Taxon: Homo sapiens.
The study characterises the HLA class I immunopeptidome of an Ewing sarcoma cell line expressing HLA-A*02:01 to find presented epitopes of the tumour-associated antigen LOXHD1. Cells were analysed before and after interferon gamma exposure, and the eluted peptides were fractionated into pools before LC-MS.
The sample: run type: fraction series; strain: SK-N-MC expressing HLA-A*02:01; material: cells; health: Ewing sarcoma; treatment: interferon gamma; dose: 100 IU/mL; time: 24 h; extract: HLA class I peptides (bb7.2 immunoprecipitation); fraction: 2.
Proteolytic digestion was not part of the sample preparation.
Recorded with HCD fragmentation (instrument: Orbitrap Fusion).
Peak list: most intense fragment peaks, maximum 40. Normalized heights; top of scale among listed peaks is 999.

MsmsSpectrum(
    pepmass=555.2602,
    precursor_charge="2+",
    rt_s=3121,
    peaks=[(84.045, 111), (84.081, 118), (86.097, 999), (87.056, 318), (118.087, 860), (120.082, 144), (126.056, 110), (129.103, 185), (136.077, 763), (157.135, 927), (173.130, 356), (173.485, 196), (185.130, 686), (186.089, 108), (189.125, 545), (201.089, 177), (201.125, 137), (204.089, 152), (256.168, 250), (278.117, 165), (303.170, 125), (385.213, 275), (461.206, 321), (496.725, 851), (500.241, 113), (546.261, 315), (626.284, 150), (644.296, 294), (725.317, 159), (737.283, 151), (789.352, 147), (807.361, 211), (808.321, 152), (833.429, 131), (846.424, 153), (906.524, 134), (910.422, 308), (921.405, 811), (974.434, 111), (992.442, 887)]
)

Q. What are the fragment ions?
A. y1 +V = 118.087, y2 +A = 189.125, y3 +N = 303.170, y7 = 725.317, b2 +AL = 185.130, b3 +A = 256.168, b4 +E = 385.213, b5 +D = 500.241, b7 +GS = 644.296, b8 +Y = 807.361, b9 +N = 921.405, b10 +A = 992.442, b7-H2O = 626.284, b8-H2O = 789.352, b10-H2O = 974.434, a2 = 157.135, precursor-H2O++ = 546.261, int NA = 186.089, int AE = 201.089, int YN = 278.117, imm. E-H2O = 84.045, imm. L/I = 86.097, imm. N = 87.056, imm. Y = 136.077

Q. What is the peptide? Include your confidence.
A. {"ALAEDGSYNAV": "99%"}

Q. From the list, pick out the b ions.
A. b2, b3, b4, b5, b7, b8, b9 and b10.